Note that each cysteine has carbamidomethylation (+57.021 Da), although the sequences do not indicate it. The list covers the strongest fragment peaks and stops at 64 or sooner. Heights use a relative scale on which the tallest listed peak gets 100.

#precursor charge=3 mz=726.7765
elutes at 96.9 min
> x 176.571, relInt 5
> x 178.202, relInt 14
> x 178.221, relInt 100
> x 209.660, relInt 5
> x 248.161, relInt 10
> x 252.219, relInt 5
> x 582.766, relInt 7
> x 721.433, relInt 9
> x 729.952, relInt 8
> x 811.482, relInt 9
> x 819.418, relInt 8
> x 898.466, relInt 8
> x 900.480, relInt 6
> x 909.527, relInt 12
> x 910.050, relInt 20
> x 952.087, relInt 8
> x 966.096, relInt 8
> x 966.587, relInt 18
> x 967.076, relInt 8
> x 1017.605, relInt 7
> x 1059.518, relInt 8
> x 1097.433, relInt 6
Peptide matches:
1) RALAQYLLFLRLYPVLTK	low, 60%
Fragment assignments: 248.161 (y2+ +TK), 729.952 (b12++), 811.482 (b13++ +Y), 966.096 (b16++ +PVL), 967.076 (y16-H2O++), 721.433 (b12-NH3++)

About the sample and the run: Origin (species): Homo sapiens. Experimental condition: strain: HEK293T; material: cells; genotype: mysterin RING finger mutant (H4014N) overexpression; extract: K-ε-GG ubiquitin remnant peptide enrichment. Proteins were proteolysed with trypsin. Acquisition: HCD on Orbitrap Fusion Lumos.